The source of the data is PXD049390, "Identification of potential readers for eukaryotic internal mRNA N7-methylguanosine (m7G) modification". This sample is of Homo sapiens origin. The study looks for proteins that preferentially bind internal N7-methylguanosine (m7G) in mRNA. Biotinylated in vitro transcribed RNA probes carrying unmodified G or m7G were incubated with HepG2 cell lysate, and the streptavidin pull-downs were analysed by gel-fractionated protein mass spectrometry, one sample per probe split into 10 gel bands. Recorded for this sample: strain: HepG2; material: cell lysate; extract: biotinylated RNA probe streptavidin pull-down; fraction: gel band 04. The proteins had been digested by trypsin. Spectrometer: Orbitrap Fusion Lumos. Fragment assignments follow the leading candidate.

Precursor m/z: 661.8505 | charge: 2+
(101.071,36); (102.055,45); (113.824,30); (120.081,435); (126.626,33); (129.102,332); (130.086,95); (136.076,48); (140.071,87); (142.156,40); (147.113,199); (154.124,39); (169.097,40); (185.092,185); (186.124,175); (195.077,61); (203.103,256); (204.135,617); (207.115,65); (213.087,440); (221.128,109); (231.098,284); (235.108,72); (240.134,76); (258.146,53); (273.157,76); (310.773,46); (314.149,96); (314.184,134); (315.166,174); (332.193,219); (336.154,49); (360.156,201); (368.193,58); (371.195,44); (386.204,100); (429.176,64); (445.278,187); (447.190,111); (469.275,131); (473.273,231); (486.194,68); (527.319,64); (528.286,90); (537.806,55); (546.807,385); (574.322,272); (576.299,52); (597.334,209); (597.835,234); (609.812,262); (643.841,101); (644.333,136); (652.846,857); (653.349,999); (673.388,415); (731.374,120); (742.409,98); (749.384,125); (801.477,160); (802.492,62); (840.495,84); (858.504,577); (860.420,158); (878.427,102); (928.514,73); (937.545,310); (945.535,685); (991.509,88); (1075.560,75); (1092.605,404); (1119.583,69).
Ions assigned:
y1+ +K: 147.113
y2+ +G: 204.135
y3+ +Q: 332.193
y4+ +L: 445.278
y5+ +E: 574.322
y6+ +V: 673.388
y7+ +K: 801.477
y8+ +G: 858.504
y9+ +S: 945.535
y9++: 473.273
y10+ +F: 1092.605
y10++: 546.807
y11++ +T: 597.334
b2+ +ET: 231.098
b7+: 749.384
b8+ +E: 878.427
b9+ +L: 991.509
y1-H2O+: 129.102
y1-NH3+: 130.086
y2-H2O+: 186.124
y3-H2O+: 314.184
y3-NH3+: 315.166
y8-H2O+: 840.495
y9-NH3+: 928.514
y10-H2O++: 537.806
b2-H2O+: 213.087
b3-H2O+: 360.156
b4-H2O+: 447.190
b7-H2O+: 731.374
b8-H2O+: 860.420
a1+: 102.055
a2+: 203.103
precursor-H2O++: 652.846
internal FS-CO: 207.115
internal FS: 235.108
internal SGK: 273.157
internal TFS: 336.154
internal ELQ: 371.195
Q immonium: 101.071
F immonium: 120.081
y11++ isotope: 597.835
precursor-H2O++ isotope: 653.349
Ranking:
  ETFSGKVELQGK, probability 0.99
Molecular formula: C58H95N15O20
Calculated mass: 1321.6878 Da
Error: -1.0 ppm
Share of listed intensity explained: 80%
Cleavages seen: 11 of 11
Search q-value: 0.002
Observed mass: 1321.686 Da
Specificity: one end was not made by the enzyme
Residues the ladder does not order: none